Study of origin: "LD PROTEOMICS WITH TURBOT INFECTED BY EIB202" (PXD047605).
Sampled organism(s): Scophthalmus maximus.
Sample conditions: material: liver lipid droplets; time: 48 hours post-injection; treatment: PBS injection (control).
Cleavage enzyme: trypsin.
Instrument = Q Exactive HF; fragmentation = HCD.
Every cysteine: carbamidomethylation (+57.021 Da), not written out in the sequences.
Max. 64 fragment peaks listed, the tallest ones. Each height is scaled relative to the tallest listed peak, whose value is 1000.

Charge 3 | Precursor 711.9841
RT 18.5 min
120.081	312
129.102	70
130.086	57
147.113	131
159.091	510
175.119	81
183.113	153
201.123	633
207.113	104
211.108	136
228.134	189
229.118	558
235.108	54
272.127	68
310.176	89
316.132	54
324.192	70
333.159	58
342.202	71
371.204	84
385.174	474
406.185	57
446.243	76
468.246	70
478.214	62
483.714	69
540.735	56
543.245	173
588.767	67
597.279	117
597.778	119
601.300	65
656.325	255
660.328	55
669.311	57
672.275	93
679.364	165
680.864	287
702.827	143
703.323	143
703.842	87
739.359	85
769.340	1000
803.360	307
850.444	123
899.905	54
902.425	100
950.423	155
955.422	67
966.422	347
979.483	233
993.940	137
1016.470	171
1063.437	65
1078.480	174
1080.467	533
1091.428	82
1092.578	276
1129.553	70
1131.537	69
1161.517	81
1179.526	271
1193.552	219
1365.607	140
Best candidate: FSTLDRDQDTWPEHCAR (prob. 0.99)
Modifications: only the fixed ones
Formula: C90H132N28O31S
Share of listed intensity explained: 36%
Bonds covered: 9 of 16
Observed mass: 2132.930 Da
Residues the ladder does not order: L4-D9, P12-E13, C15-A16
Peak assignments: 175.119 is y1+ | 406.185 is y3+ | 543.245 is y4+ | 272.127 is y4++ | 769.340 is y6+ | 385.174 is y6++ | 955.422 is y7+ | 478.214 is y7++ | 899.905 is y14++ | 950.423 is y15++ | 993.940 is y16++ | 235.108 is b2+ | 1078.480 is b9+ | 1179.526 is b10+ | 1365.607 is b11+ | 1161.517 is b10-H2O+ | 207.113 is a2+ | 120.081 is imm F | 159.091 is imm W
Another precursor seems to contribute: EVINYM(ox)STSAYK, charge 2, m/z 711.33; its peaks: 147.113 is y1+ | 229.118 is b2+ | 310.176 is y2+ | 342.202 is b3+ | 468.246 is y4+ | 656.325 is y6+ | 803.360 is y7+ | 966.422 is y8+ | 1080.467 is y9+ | 1193.552 is y10+